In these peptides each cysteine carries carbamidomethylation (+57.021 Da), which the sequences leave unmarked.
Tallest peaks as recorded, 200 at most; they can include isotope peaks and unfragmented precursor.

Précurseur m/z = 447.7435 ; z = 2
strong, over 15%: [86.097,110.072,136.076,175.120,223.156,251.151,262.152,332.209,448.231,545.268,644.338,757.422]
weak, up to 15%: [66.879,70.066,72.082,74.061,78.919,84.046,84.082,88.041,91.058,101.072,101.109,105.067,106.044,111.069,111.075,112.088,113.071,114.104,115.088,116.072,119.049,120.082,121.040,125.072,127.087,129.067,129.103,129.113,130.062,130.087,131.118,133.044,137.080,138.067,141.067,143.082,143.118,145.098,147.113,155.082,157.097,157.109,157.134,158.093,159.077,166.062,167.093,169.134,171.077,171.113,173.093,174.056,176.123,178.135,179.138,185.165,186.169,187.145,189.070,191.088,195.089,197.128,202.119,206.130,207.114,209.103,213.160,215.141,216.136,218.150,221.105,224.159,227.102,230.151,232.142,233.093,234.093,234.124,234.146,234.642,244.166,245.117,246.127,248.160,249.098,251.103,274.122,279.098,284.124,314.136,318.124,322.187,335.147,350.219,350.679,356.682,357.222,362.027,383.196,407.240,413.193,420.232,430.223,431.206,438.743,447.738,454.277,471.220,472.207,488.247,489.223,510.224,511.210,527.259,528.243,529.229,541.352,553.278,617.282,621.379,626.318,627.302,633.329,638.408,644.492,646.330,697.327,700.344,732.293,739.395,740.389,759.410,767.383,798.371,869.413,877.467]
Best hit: HLVGPESR
Reliability: 99%
Elemental formula: C38H63N13O12; Error: +0.6 ppm; Bond coverage: 6 of 7; Protein: Acyl-CoA dehydrogenase (acdA1, A0ABY3YTN0); Taxon: Streptomyces rimosus; Observed mass: 893.472 Da
Interpreted peaks: imm(P) at 70.066, imm(V) at 72.082, imm(E-H2O) at 84.046, imm(L/I) at 86.097, imm(H) at 110.072, imm(H) iso1 at 111.075, imm(R-NH3) at 112.088, int GP-CO at 127.087, int VG-CO at 129.103, imm(R) at 129.113, int GP at 155.082, int VG at 157.097, y1-H2O at 157.109, y1-NH3 at 158.093, y1 at 175.120, y1 iso1 at 176.123, int LV-CO at 185.165, int LV-CO iso1 at 186.169, int LV at 213.160, a2 at 223.156, a2 iso1 at 224.159, int PE at 227.102, b2 at 251.151, y2 at 262.152, int GPE at 284.124, int PES at 314.136, b3-H2O at 332.209, b3 at 350.219, int VGPE at 383.196, b4 at 407.240, precursor-H2O++ at 438.743, y4-NH3 at 471.220, y4 at 488.247, y5-H2O at 527.259, y5-NH3 at 528.243, y5 at 545.268, y6 at 644.338, y7-NH3 at 740.389, y7 at 757.422

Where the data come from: The sample analysed here came from Streptomyces rimosus subsp. rimosus. Recorded for this sample: material: cells. The peptides come from proteins digested with trypsin. The peptides were measured on Q Exactive HF. Fragments with a clear isotope pattern were recalculated as singly charged ions.